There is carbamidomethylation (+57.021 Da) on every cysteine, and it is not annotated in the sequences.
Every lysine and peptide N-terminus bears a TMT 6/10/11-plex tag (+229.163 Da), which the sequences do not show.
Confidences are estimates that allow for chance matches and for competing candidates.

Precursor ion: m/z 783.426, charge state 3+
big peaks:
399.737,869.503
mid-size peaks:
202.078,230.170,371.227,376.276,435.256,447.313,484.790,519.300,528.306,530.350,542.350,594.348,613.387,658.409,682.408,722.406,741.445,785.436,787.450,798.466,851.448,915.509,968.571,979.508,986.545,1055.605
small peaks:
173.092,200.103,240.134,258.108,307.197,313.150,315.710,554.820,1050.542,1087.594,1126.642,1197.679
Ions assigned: 376.276 is y1 +K, 447.313 is y2 +A, 594.348 is y3 +M[Oxidation], 722.406 is y4 +Q, 851.448 is y5 +E, 979.508 is y6 +Q, 1050.542 is y7 +A, 542.350 is b3 +IAQ, 613.387 is b4 +A, 741.445 is b5 +Q, 798.466 is b6 +G, 869.503 is b7 +A, 968.571 is b8 +V, 1055.605 is b9 +S, 1126.642 is b10 +A, 1197.679 is b11 +A, 530.350 is y3-CH4SO, 658.409 is y4-CH4SO, 787.450 is y5-CH4SO, 915.509 is y6-CH4SO, 986.545 is y7-CH4SO, 1087.594 is y8-CH4SO, 173.092 is internal AT, 200.103 is internal AQ, 258.108 is internal QE, 230.170 is tag ion
Likeliest peptide: IAQAQGAVSAATAQEQM[Oxidation]AK (confident)
Formula: C93[13C]8H172N26[15N]2O33S; Share of listed intensity explained: 60%; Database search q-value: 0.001; Protein match: Biotin/lipoyl-binding protein (EU348_02920, A0A411DIS1); Protein positions: 76-94

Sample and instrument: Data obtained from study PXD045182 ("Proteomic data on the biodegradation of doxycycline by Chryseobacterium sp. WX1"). The sample comes from Chryseobacterium sp. P567. Conditions of this sample: strain: WX1; material: cells; time: 24 h; medium: doxycycline degradation medium. Peptides were produced with trypsin as the protease. Peptides were fragmented with HCD and the spectra were recorded on Orbitrap Exploris 480.